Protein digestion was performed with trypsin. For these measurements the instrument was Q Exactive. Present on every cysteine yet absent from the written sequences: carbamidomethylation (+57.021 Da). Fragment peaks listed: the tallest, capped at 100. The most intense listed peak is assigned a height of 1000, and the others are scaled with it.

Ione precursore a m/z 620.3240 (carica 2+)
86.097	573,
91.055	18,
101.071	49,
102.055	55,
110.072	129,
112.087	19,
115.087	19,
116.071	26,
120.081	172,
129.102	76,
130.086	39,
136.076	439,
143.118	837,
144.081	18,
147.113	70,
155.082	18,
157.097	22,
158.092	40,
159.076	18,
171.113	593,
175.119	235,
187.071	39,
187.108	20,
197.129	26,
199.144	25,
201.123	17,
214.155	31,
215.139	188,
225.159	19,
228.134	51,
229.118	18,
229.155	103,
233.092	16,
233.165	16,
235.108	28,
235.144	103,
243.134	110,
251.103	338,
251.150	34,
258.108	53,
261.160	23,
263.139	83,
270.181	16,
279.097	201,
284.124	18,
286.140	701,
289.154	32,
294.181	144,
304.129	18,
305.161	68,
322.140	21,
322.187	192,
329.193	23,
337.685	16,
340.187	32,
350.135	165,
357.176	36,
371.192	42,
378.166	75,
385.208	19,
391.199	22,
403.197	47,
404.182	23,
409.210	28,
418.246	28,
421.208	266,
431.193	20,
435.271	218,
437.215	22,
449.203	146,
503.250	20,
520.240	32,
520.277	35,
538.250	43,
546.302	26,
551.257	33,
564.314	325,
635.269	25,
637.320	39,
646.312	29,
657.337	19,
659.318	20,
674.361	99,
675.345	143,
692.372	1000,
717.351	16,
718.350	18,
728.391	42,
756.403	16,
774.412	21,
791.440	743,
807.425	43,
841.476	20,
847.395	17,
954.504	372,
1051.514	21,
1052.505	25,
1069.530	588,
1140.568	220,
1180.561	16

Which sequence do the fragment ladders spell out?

The neutral mass calculated from the precursor m/z 620.3240 and charge 2+ is 1238.633 Da.

y series, read from the C-terminus, starting from water plus a proton (19.018):
y1 175.119: +156.101 = R
y2 322.187: +147.068 = F
y3 435.271: +113.084 = L/I
y4 564.314: +129.043 = E
y5 692.372: +128.058 = Q
y6 791.440: +99.068 = V
y7 954.504: +163.064 = Y
y8 1069.530: +115.026 = D
y9 1140.568: +71.038 = A
MH+ exceeds the last y ion by 99.07, corresponding to V

The b ions, taken from the N-terminus, build up from a proton (1.007):
b2 171.113: +170.106 = a mass that would fit A + V, or G + L/I
b3 286.140: +115.027 = D
b4 449.203: +163.063 = Y

The matching peptide is VADYVQELFR; 1238.630 Da is its calculated mass. The ladders do not distinguish L from I.

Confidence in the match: 99%
Annotated peaks: 86.097 immonium L/I, 101.071 immonium Q, 102.055 immonium E, 112.087 immonium R-NH3, 120.081 immonium F, 136.076 immonium Y, 143.118 a2, 158.092 y1-NH3, 159.076 int AD-CO, 171.113 b2, 175.119 y1, 187.071 int AD, 215.139 int EL-CO, 228.134 int VQ, 233.165 int LF-CO, 235.144 int YV-CO, 243.134 int EL, 251.103 int DY-CO, 258.108 int QE, 261.160 int LF, 263.139 int YV, 279.097 int DY, 286.140 b3, 305.161 y2-NH3, 322.187 y2, 337.685 y5-H2O²⁺, 350.135 int ADY, 357.176 int VQE, 371.192 int QEL, 378.166 int DYV, 391.199 int YVQ, 418.246 y3-NH3, 421.208 a4, 431.193 b4-H2O, 435.271 y3, 449.203 b4, 520.240 int YVQE, 546.302 y4-H2O, 564.314 y4, 674.361 y5-H2O, 675.345 y5-NH3, 692.372 y5, 774.412 y6-NH3, 791.440 y6, 954.504 y7, 1051.514 y8-H2O, 1052.505 y8-NH3, 1069.530 y8, 1140.568 y9